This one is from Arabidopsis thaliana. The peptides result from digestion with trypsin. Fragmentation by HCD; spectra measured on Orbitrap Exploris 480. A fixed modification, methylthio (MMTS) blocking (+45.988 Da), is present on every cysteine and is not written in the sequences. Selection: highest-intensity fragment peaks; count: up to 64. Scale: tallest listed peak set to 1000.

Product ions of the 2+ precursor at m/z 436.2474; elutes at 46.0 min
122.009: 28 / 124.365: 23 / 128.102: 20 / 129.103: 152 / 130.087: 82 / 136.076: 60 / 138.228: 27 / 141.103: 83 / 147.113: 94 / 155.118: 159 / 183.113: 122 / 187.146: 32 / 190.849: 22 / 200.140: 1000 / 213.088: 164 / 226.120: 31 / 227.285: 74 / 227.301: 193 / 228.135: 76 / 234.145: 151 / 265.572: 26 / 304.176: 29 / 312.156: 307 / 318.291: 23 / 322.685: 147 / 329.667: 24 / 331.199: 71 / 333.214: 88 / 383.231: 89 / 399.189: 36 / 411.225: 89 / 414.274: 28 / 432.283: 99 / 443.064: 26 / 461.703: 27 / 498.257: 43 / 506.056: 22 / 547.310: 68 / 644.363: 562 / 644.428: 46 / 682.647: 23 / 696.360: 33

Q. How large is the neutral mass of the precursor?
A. 870.480 Da [(m/z − 1.00728) × 2].

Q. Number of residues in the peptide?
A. It contains 8 residues.

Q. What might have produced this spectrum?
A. {"NIPDVVSK": "99%"}

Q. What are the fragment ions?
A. 147.113 y(1), 234.145 y(2), 333.214 y(3), 432.283 y(4), 547.310 y(5), 644.363 y(6), 322.685 y(6)++, 228.135 b(2), 129.103 y(1)-H2O, 130.087 y(1)-NH3, 414.274 y(4)-H2O, 200.140 a(2), 213.088 int. PD, 312.156 int. PDV, 411.225 int. PDVV, 498.257 int. PDVVS

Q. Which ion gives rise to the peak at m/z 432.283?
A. The ion y(4) accounts for m/z 432.283: the last 4 residues (VVSK), charge 1+.

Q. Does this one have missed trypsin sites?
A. Zero.